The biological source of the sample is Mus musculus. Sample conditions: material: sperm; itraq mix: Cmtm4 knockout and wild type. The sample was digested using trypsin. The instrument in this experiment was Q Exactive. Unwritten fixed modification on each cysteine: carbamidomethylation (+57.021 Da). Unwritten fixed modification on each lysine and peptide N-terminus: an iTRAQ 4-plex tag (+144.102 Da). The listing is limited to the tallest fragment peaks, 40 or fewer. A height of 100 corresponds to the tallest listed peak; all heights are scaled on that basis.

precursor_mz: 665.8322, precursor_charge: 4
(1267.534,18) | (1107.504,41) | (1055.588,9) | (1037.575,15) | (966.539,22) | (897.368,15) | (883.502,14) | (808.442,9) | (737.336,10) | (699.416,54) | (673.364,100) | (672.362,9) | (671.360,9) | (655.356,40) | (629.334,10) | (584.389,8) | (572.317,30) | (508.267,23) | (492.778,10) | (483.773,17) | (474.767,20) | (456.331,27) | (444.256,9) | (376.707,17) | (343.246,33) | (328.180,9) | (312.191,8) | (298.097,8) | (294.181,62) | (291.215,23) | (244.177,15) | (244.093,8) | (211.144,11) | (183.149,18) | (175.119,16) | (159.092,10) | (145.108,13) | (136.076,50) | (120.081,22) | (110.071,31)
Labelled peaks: y1 +R = 175.119, y3 +WF = 508.267, y5 +ND = 737.336, y6 +C = 897.368, y8 +PL = 1107.504, y9 +C = 1267.534, b1 +V = 244.177, b2 +V = 343.246, b3 +I = 456.331, b4 +Q = 584.389, b5 +D = 699.416, immonium H = 110.071, immonium F = 120.081, immonium W = 159.092, tag ion = 145.108
Best candidate: VVIQDLTTELHCPLCNDWFR (near certain, 99%)
Modifications: only the fixed ones
Formula: C115[13C]3H182N31[15N]O34S2
Monoisotopic mass: 2659.3009 Da
Mass error: -0.4 ppm
Bonds covered: 11 of 19
Protein match: E3 ubiquitin-protein ligase TRIM69 (Trim69, Q80X56)
Location: 31-50
Taxon: Mus musculus
Neutral mass: 2659.300 Da